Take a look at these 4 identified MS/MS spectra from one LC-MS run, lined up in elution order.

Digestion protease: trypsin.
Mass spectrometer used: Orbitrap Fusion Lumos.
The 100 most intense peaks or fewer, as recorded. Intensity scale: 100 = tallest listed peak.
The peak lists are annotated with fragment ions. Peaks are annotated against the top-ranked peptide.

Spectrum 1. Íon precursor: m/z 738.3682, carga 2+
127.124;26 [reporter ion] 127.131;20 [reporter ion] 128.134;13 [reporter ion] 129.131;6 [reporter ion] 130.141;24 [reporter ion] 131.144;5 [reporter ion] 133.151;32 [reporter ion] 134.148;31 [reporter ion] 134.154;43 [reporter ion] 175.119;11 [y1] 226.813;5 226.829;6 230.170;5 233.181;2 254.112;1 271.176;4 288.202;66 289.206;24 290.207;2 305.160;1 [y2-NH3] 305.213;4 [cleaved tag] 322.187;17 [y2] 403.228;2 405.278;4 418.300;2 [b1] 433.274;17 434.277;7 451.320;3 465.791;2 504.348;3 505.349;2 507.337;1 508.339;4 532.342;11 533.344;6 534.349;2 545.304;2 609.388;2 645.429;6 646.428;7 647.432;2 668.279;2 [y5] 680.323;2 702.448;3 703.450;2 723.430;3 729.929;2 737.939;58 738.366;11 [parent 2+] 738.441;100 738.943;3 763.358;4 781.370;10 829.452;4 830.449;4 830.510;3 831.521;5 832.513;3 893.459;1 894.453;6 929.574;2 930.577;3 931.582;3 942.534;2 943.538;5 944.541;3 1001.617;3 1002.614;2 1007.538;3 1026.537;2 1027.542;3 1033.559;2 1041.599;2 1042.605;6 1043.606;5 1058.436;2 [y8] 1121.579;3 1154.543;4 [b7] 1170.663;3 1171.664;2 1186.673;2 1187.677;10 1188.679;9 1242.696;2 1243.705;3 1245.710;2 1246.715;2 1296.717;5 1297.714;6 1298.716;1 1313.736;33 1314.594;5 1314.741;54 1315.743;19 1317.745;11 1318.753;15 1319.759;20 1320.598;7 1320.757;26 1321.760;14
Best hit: (+304.21)-LFNEC(+57.02)ADFR
Reliability: 0.90
Probably co-isolated: (+304.21)-QVIGQVAADLR [z=2] - 288.202 [y2] | 403.228 [y3] | 532.342 [b2] | 545.304 [y5] | 645.429 [b3] | 702.448 [b4] | 829.452 [y8] | 929.574 [b6] | 942.534 [y9] | 1041.599 [y10] | 1186.673 [b9]

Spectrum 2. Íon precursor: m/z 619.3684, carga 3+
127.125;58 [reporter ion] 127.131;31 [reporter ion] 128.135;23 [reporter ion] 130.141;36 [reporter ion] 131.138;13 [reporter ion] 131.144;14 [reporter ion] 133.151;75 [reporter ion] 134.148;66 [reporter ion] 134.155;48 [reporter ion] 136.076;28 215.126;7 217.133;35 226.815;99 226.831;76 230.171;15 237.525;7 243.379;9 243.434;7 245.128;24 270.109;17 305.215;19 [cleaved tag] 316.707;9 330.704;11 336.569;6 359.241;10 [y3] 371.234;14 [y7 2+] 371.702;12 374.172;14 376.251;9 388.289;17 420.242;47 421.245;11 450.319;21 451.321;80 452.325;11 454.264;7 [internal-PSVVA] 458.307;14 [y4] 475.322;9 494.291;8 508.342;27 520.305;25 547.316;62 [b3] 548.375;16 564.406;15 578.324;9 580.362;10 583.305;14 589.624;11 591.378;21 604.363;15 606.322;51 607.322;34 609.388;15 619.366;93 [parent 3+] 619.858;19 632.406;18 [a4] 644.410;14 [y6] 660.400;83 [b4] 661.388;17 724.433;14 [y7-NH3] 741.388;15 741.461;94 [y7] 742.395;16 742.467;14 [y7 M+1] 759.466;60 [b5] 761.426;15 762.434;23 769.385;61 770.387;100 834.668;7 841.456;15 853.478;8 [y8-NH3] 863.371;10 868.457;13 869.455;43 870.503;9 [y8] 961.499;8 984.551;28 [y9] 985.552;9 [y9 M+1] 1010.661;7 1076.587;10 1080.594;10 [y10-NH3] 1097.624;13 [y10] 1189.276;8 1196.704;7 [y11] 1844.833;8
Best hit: (+304.21)-GQGIVLNEPSVVAIR
Reliability: 0.99

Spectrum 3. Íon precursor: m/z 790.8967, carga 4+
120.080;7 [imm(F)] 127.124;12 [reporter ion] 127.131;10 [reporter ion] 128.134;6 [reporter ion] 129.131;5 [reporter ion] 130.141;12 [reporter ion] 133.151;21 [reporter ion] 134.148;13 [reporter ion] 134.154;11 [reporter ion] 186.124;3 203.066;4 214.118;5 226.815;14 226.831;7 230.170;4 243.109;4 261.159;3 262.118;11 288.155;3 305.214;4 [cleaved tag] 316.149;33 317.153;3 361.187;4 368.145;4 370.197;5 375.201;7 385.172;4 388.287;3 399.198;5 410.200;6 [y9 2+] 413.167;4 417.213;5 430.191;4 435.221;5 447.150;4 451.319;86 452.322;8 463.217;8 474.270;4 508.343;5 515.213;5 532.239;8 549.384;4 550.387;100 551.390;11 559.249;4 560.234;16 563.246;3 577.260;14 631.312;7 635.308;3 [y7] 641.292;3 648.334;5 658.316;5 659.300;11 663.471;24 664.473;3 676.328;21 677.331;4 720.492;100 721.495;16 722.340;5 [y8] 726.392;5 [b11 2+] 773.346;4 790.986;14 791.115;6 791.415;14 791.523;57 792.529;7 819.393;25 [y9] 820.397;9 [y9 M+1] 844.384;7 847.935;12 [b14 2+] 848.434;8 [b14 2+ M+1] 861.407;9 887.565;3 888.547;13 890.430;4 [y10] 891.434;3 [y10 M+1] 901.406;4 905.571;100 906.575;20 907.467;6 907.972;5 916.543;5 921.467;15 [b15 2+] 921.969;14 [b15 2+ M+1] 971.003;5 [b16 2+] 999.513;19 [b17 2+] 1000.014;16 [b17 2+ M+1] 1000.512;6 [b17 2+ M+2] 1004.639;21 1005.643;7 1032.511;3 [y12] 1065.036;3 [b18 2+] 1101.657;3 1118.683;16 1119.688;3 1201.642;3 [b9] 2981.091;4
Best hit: (+304.21)-GNPTVEAEVHLEGGFVGMAAAPSGASTGSR
Reliability: 0.90

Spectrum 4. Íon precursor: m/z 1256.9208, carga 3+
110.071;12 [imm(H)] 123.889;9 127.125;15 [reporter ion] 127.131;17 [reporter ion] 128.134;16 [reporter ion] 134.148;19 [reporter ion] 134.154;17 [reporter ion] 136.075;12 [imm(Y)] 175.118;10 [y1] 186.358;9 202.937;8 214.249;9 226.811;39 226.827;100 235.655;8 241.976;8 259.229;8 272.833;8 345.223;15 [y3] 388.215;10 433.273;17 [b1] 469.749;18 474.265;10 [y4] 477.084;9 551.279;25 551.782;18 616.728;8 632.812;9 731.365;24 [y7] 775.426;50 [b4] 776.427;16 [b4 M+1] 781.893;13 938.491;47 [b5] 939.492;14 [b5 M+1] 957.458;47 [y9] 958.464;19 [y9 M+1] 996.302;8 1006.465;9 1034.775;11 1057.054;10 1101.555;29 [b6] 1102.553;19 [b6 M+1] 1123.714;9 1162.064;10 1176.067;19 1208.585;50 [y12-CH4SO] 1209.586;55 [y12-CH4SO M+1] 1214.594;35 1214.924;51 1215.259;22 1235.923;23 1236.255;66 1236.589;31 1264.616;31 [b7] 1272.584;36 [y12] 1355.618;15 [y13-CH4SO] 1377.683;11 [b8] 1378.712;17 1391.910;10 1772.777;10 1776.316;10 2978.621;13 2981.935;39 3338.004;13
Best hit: (+304.21)-QENVYYYITTLNENYHM(+15.99)PAM(+15.99)PEGAEEGIR
Reliability: 0.90